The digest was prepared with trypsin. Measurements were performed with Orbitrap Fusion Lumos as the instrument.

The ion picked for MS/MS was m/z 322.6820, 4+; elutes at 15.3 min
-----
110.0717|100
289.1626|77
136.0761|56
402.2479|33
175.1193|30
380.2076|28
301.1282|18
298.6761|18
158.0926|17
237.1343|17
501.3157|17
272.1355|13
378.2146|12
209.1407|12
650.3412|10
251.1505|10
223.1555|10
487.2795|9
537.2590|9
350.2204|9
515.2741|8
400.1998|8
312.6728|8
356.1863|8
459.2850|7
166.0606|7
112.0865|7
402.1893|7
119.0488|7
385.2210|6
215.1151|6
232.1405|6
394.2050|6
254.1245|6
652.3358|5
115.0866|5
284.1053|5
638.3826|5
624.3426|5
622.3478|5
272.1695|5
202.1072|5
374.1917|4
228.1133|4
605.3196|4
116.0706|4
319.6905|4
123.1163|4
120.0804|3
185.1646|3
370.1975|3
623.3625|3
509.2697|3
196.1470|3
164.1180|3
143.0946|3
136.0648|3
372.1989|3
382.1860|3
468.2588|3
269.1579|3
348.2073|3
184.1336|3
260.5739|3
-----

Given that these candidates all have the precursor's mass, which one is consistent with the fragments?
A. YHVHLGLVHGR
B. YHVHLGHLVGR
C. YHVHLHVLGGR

Choice C (YHVHLHVLGGR). Per candidate, the matched b and y ions number 9 for A, 8 for B and 12 for C.

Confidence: firm, 99%
Fragment annotation: {"110.0717": "imm(H)", "112.0865": "imm(R-NH3)", "136.0761": "imm(Y)", "158.0926": "y1-NH3", "175.1193": "y1", "209.1407": "int(HV-CO)", "215.1151": "y2-NH3", "223.1555": "int(HL-CO)", "232.1405": "y2", "237.1343": "int(HV)", "251.1505": "int(HL)", "272.1355": "y3-NH3", "289.1626": "y3", "301.1282": "b2", "319.6905": "y6²⁺", "350.2204": "int(VHL)", "372.1989": "a3", "374.1917": "int(HVH)", "382.1860": "b3-H2O", "385.2210": "y4-NH3", "394.2050": "b6²⁺", "400.1998": "b3", "402.2479": "y4", "487.2795": "int(HVHL)", "501.3157": "y5", "537.2590": "b4", "622.3478": "a5", "638.3826": "y6", "650.3412": "b5"}